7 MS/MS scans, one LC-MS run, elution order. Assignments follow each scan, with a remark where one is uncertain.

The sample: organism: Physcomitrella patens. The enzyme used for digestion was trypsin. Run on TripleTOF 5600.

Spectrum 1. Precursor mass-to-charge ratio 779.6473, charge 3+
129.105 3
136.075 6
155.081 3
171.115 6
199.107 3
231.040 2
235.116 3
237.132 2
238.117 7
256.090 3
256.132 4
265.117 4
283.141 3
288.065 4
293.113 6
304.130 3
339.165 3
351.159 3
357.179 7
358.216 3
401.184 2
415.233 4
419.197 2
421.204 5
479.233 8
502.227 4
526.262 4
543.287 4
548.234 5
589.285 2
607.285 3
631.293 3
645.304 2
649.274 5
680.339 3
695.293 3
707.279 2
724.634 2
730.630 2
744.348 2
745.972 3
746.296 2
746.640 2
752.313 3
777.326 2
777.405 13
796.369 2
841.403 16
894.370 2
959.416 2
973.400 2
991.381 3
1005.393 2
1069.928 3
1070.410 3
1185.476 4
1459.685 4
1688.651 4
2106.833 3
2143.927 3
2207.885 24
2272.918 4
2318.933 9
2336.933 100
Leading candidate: TPGTYEFYC[+305.0682]EPHQGAGM[+15.9949]K, strong, 85%
Modifications: glutathionylation on C9 and oxidation on M17; Neutral mass: 2335.920 Da
Peak identities:
129.105 3 unknown
136.075 6 imm. Y
155.081 3 unknown
171.115 6 a2+
199.107 3 b2+
231.040 2 unknown
235.116 3 unknown
237.132 2 unknown
238.117 7 b3-H2O+
256.090 3 unknown
256.132 4 b3+
265.117 4 unknown
283.141 3 unknown
288.065 4 unknown
293.113 6 unknown
304.130 3 unknown
339.165 3 b4-H2O+
351.159 3 unknown
357.179 7 b4+
358.216 3 unknown
401.184 2 unknown
415.233 4 y5-CH4SO+
419.197 2 internal PGTY
421.204 5 y8++
479.233 8 y5+
502.227 4 b5-H2O+
526.262 4 unknown
543.287 4 y6-CH4SO+
548.234 5 internal PGTYE
589.285 2 unknown
607.285 3 y6+
631.293 3 unknown
645.304 2 unknown
649.274 5 b6+
680.339 3 unknown
695.293 3 unknown
707.279 2 unknown
724.634 2 unknown
730.630 2 unknown
744.348 2 y7+
745.972 3 y17+++
746.296 2 unknown
746.640 2 unknown
752.313 3 unknown
777.326 2 unknown
777.405 13 y8-CH4SO+
796.369 2 unknown
841.403 16 y8+
894.370 2 unknown
959.416 2 b8+
973.400 2 unknown
991.381 3 unknown
1005.393 2 unknown
1069.928 3 y16++
1070.410 3 unknown
1185.476 4 unknown
1459.685 4 unknown
1688.651 4 y12+
2106.833 3 unknown
2143.927 3 unknown
2207.885 24 unknown
2272.918 4 unknown
2318.933 9 unknown
2336.933 100 precursor+

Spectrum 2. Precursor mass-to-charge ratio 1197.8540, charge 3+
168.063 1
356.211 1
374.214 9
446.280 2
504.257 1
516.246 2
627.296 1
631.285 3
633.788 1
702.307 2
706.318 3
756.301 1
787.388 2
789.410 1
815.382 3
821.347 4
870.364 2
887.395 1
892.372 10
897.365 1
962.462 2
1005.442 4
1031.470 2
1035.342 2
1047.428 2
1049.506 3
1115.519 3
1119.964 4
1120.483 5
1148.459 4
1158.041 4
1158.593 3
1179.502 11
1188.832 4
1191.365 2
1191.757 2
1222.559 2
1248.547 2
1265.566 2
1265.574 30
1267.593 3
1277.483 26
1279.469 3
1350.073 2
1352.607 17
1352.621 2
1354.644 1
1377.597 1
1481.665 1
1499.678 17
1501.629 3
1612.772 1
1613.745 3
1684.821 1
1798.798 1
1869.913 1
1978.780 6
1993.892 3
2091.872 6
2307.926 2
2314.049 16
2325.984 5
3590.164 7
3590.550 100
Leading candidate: S[+79.9663]NSFRDTM[+15.9949]IEPPSYADAIFSPYLADDSNGSAR with an M+1 precursor, weak, 40%; or SNS[+79.9663]FRDTM[+15.9949]IEPPSYADAIFSPYLADDSNGSAR with an M+1 precursor, very weak, 35%; or SNSFRDT[+79.9663]M[+15.9949]IEPPSYADAIFSPYLADDSNGSAR with an M+1 precursor, very weak, 10%
Neutral mass: 3590.540 Da (M+1 peak)
Peak identities, taking the likeliest candidate:
168.063 1 unknown
356.211 1 unknown
374.214 9 unknown
446.280 2 unknown
504.257 1 y5+
516.246 2 internal PPSYA
627.296 1 unknown
631.285 3 unknown
633.788 1 unknown
702.307 2 unknown
706.318 3 y7+
756.301 1 unknown
787.388 2 unknown
789.410 1 unknown
815.382 3 unknown
821.347 4 y8+
870.364 2 unknown
887.395 1 unknown
892.372 10 y9+
897.365 1 unknown
962.462 2 unknown
1005.442 4 y10+
1031.470 2 unknown
1035.342 2 b8+
1047.428 2 unknown
1049.506 3 unknown
1115.519 3 unknown
1119.964 4 b19++
1120.483 5 unknown
1148.459 4 b9+
1158.041 4 unknown
1158.593 3 unknown
1179.502 11 b10-H3PO4+
1188.832 4 unknown
1191.365 2 unknown
1191.757 2 unknown
1222.559 2 unknown
1248.547 2 y12-NH3+
1265.566 2 unknown
1265.574 30 y12+
1267.593 3 unknown
1277.483 26 b10+
1279.469 3 unknown
1350.073 2 b23++
1352.607 17 y13+
1352.621 2 unknown
1354.644 1 unknown
1377.597 1 unknown
1481.665 1 y14-H2O+
1499.678 17 y14+
1501.629 3 unknown
1612.772 1 y15+
1613.745 3 unknown
1684.821 1 unknown
1798.798 1 y17+
1869.913 1 unknown
1978.780 6 b17+
1993.892 3 b18-H3PO4+
2091.872 6 b18+
2307.926 2 b20-H2O+
2314.049 16 y22+
2325.984 5 b20+
3590.164 7 unknown
3590.550 100 precursor+

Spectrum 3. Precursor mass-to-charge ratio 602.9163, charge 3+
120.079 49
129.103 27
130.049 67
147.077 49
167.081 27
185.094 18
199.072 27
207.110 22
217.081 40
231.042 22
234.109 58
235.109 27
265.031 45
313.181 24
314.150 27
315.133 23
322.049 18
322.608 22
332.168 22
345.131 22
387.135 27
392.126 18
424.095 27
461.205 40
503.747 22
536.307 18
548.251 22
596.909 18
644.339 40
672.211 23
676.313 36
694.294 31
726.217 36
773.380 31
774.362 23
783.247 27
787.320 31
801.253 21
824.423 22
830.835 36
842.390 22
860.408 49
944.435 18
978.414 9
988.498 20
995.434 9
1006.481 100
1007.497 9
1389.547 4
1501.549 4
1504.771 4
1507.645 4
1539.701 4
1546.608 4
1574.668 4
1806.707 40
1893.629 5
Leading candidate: SGC[+305.0682]TFPSKPSFESQ, very weak, 35%
Neutral mass: 1805.727 Da
Peak identities:
120.079 49 imm. F
129.103 27 unknown
130.049 67 y1-NH3+
147.077 49 y1+
167.081 27 unknown
185.094 18 unknown
199.072 27 unknown
207.110 22 unknown
217.081 40 y2-NH3+
231.042 22 unknown
234.109 58 y2+
235.109 27 unknown
265.031 45 unknown
313.181 24 unknown
314.150 27 unknown
315.133 23 unknown
322.049 18 unknown
322.608 22 unknown
332.168 22 unknown
345.131 22 unknown
387.135 27 unknown
392.126 18 unknown
424.095 27 unknown
461.205 40 internal PSFE
503.747 22 y9++
536.307 18 unknown
548.251 22 unknown
596.909 18 precursor-H2O+++
644.339 40 internal PSKPSF
672.211 23 unknown
676.313 36 unknown
694.294 31 unknown
726.217 36 unknown
773.380 31 unknown
774.362 23 unknown
783.247 27 b5-H2O+
787.320 31 b12++
801.253 21 b5+
824.423 22 unknown
830.835 36 b13++
842.390 22 unknown
860.408 49 unknown
944.435 18 unknown
978.414 9 unknown
988.498 20 unknown
995.434 9 unknown
1006.481 100 y9+
1007.497 9 unknown
1389.547 4 unknown
1501.549 4 unknown
1504.771 4 unknown
1507.645 4 unknown
1539.701 4 unknown
1546.608 4 unknown
1574.668 4 unknown
1806.707 40 unknown
1893.629 5 unknown

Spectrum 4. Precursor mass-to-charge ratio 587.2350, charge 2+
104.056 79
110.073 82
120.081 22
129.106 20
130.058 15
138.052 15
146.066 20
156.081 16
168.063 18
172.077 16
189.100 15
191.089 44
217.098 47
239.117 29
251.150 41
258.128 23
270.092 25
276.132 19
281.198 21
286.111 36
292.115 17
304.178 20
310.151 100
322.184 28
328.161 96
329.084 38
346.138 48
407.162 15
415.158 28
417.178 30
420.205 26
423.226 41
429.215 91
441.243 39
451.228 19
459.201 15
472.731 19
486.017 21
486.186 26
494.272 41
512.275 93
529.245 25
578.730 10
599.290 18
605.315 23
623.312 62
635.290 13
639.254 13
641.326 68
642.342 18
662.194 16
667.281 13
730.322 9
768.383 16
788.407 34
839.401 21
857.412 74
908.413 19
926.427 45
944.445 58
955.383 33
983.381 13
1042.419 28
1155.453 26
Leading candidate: MSS[+79.9663]FEALHTA, strong, 95%
Modifications: phosphorylation on S3; Neutral mass: 1172.455 Da
Peak identities:
104.056 79 imm. M
110.073 82 imm. H
120.081 22 imm. F
129.106 20 unknown
130.058 15 unknown
138.052 15 unknown
146.066 20 unknown
156.081 16 unknown
168.063 18 unknown
172.077 16 unknown
189.100 15 unknown
191.089 44 a2+
217.098 47 unknown
239.117 29 unknown
251.150 41 internal LH
258.128 23 unknown
270.092 25 unknown
276.132 19 unknown
281.198 21 unknown
286.111 36 unknown
292.115 17 unknown
304.178 20 unknown
310.151 100 y3-H2O+
322.184 28 internal ALH
328.161 96 y3+
329.084 38 unknown
346.138 48 unknown
407.162 15 unknown
415.158 28 unknown
417.178 30 unknown
420.205 26 unknown
423.226 41 unknown
429.215 91 y8-H3PO4++
441.243 39 y4+
451.228 19 internal EALH
459.201 15 unknown
472.731 19 y9-H3PO4++
486.017 21 unknown
486.186 26 unknown
494.272 41 y5-H2O+
512.275 93 y5+
529.245 25 unknown
578.730 10 precursor-NH3++
599.290 18 unknown
605.315 23 unknown
623.312 62 y6-H2O+
635.290 13 unknown
639.254 13 unknown
641.326 68 y6+
642.342 18 unknown
662.194 16 b5+
667.281 13 unknown
730.322 9 unknown
768.383 16 unknown
788.407 34 y7+
839.401 21 unknown
857.412 74 y8-H3PO4+
908.413 19 unknown
926.427 45 unknown
944.445 58 y9-H3PO4+
955.383 33 y8+
983.381 13 b8+
1042.419 28 y9+
1155.453 26 unknown

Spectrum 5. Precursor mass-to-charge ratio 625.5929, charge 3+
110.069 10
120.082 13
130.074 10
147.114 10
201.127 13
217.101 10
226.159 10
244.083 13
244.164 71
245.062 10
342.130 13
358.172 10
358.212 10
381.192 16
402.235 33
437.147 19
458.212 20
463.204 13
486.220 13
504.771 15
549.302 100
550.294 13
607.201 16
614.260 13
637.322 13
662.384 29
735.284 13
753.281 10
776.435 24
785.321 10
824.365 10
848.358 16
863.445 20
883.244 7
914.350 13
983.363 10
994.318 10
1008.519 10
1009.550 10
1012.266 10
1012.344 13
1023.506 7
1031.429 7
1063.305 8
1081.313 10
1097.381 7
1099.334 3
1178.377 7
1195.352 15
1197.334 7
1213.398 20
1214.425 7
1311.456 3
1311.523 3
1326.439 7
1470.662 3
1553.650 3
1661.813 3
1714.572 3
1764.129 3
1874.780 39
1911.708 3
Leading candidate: GSGFHS[+79.9663]DDESNIFSAPK, weak, 45%; or GS[+79.9663]GFHSDDESNIFSAPK, very weak, 25%; or GSGFHSDDES[+79.9663]NIFSAPK, very weak, 5%
Neutral mass: 1873.757 Da
Peak identities, taking the likeliest candidate:
110.069 10 imm. H
120.082 13 imm. F
130.074 10 unknown
147.114 10 y1+
201.127 13 unknown
217.101 10 unknown
226.159 10 unknown
244.083 13 unknown
244.164 71 y2+
245.062 10 unknown
342.130 13 unknown
358.172 10 unknown
358.212 10 unknown
381.192 16 unknown
402.235 33 y4+
437.147 19 unknown
458.212 20 unknown
463.204 13 unknown
486.220 13 unknown
504.771 15 unknown
549.302 100 y5+
550.294 13 unknown
607.201 16 b11++
614.260 13 unknown
637.322 13 unknown
662.384 29 y6+
735.284 13 unknown
753.281 10 unknown
776.435 24 y7+
785.321 10 unknown
824.365 10 unknown
848.358 16 unknown
863.445 20 unknown
883.244 7 b8+
914.350 13 unknown
983.363 10 unknown
994.318 10 unknown
1008.519 10 unknown
1009.550 10 unknown
1012.266 10 unknown
1012.344 13 unknown
1023.506 7 unknown
1031.429 7 unknown
1063.305 8 unknown
1081.313 10 b10-H2O+
1097.381 7 unknown
1099.334 3 b10+
1178.377 7 unknown
1195.352 15 b11-H2O+
1197.334 7 unknown
1213.398 20 b11+
1214.425 7 unknown
1311.456 3 unknown
1311.523 3 unknown
1326.439 7 b12+
1470.662 3 unknown
1553.650 3 unknown
1661.813 3 unknown
1714.572 3 unknown
1764.129 3 unknown
1874.780 39 unknown
1911.708 3 unknown

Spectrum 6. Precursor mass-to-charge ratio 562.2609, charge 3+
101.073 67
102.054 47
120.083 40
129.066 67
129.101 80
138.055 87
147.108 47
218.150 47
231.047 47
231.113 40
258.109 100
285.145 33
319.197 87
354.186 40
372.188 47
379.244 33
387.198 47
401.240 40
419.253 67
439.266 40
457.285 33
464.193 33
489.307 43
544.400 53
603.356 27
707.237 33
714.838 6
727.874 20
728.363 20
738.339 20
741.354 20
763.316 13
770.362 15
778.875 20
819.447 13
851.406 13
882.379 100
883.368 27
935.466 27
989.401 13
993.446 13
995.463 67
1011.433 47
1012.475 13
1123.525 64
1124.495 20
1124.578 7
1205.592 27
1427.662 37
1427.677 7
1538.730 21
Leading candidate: GAEFGVIC[+305.0682]NAVTAK, strong, 90%
Modifications: glutathionylation on C8; Neutral mass: 1683.761 Da
Peak identities:
101.073 67 unknown
102.054 47 imm. E
120.083 40 imm. F
129.066 67 b2+
129.101 80 y1-H2O+
138.055 87 unknown
147.108 47 unknown
218.150 47 y2+
231.047 47 unknown
231.113 40 unknown
258.109 100 b3+
285.145 33 unknown
319.197 87 y3+
354.186 40 unknown
372.188 47 unknown
379.244 33 unknown
387.198 47 unknown
401.240 40 y4-NH3+
419.253 67 unknown
439.266 40 unknown
457.285 33 unknown
464.193 33 unknown
489.307 43 y5+
544.400 53 unknown
603.356 27 y6+
707.237 33 unknown
714.838 6 unknown
727.874 20 unknown
728.363 20 unknown
738.339 20 unknown
741.354 20 unknown
763.316 13 unknown
770.362 15 unknown
778.875 20 unknown
819.447 13 unknown
851.406 13 unknown
882.379 100 unknown
883.368 27 unknown
935.466 27 unknown
989.401 13 unknown
993.446 13 unknown
995.463 67 unknown
1011.433 47 y7+
1012.475 13 unknown
1123.525 64 unknown
1124.495 20 y8+
1124.578 7 unknown
1205.592 27 unknown
1427.662 37 y11+
1427.677 7 unknown
1538.730 21 unknown

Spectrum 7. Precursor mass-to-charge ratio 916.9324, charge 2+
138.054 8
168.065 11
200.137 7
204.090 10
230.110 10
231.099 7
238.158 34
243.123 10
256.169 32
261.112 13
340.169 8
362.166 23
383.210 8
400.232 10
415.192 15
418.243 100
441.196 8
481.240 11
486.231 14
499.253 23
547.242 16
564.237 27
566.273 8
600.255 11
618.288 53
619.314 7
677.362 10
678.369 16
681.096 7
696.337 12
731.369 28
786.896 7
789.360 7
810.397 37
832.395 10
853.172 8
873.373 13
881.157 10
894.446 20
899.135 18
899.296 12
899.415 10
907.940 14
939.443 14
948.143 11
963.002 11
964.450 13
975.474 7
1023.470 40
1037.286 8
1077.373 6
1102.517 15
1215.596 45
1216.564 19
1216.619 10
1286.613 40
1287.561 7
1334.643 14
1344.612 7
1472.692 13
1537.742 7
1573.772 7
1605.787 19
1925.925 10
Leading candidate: ELAANPDVEYIAGGATQN, moderate, 80%
Neutral mass: 1831.850 Da
Peak identities:
138.054 8 unknown
168.065 11 unknown
200.137 7 unknown
204.090 10 unknown
230.110 10 unknown
231.099 7 unknown
238.158 34 unknown
243.123 10 unknown
256.169 32 unknown
261.112 13 unknown
340.169 8 unknown
362.166 23 y3+
383.210 8 unknown
400.232 10 unknown
415.192 15 y4-H2O+
418.243 100 unknown
441.196 8 internal PDVE
481.240 11 b5-H2O+
486.231 14 unknown
499.253 23 b5+
547.242 16 y6+
564.237 27 unknown
566.273 8 unknown
600.255 11 unknown
618.288 53 y7+
619.314 7 unknown
677.362 10 unknown
678.369 16 unknown
681.096 7 unknown
696.337 12 unknown
731.369 28 y8+
786.896 7 unknown
789.360 7 unknown
810.397 37 b8+
832.395 10 unknown
853.172 8 unknown
873.373 13 unknown
881.157 10 unknown
894.446 20 y9+
899.135 18 unknown
899.296 12 unknown
899.415 10 unknown
907.940 14 precursor-H2O++
939.443 14 b9+
948.143 11 unknown
963.002 11 unknown
964.450 13 unknown
975.474 7 unknown
1023.470 40 y10+
1037.286 8 unknown
1077.373 6 unknown
1102.517 15 b10+
1215.596 45 b11+
1216.564 19 unknown
1216.619 10 unknown
1286.613 40 b12+
1287.561 7 unknown
1334.643 14 y13+
1344.612 7 unknown
1472.692 13 unknown
1537.742 7 unknown
1573.772 7 unknown
1605.787 19 unknown
1925.925 10 unknown